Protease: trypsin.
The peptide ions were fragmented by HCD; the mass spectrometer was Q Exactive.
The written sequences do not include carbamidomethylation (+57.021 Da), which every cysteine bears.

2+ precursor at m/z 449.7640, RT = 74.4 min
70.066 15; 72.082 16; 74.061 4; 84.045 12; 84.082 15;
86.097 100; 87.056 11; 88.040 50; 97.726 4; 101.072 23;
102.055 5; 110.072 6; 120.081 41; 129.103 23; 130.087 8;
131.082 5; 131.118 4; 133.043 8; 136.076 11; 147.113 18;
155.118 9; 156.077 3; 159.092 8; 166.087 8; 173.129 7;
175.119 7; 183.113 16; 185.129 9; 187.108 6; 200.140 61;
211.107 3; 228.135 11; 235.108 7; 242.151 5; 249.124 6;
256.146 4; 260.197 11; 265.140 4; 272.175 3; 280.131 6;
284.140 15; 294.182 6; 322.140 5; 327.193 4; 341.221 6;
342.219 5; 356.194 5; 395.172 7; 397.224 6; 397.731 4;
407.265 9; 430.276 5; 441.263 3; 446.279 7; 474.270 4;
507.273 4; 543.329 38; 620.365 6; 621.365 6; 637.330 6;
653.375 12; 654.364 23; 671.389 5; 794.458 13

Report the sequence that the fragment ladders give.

The precursor appears at m/z 449.7640 with charge 2+; its neutral mass is 897.513 Da.

y series, read from the C-terminus, starting from water plus a proton (19.018):
y1 147.113: +128.095 = K
y2 260.197: +113.084 = L/I
y3 446.279: +186.082 = W
y4 543.329: +97.050 = P
y5 671.389: +128.060 = Q
Last y ion to MH+: 227.13 = maybe A + R, or L/I + N, or Q + V; order not shown

b ions read from the N-terminal end; the starting point is a proton (1.007):
b2 228.135: +227.128 = maybe A + R, or L/I + N, or Q + V; order not shown
b3 356.194: +128.059 = Q

Putting the steps together: [gap 227.128]QPWLK. This is not a full sequence. L is written for L/I.

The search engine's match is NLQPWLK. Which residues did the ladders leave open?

Gap 227.128 -> NL (227.127)
The whole peptide comes to 897.507 Da, against 897.513 measured.

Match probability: 0.99
Ion assignments: y1 (147.113), y2 (260.197), y3 (446.279), y4 (543.329), y5 (671.389), b2 (228.135), b3 (356.194), y1-H2O (129.103), y1-NH3 (130.087), y5-NH3 (654.364), b2-NH3 (211.107), a1 (87.056), a2 (200.140), int(LQ) (242.151), int(PW-CO) (256.146), int(PW) (284.140), int(PWL) (397.224), Imm-P (70.066), Imm-Q-NH3 (84.045), Imm-K-NH3 (84.082), Imm-L/I (86.097), Imm-Q (101.072), Imm-W (159.092)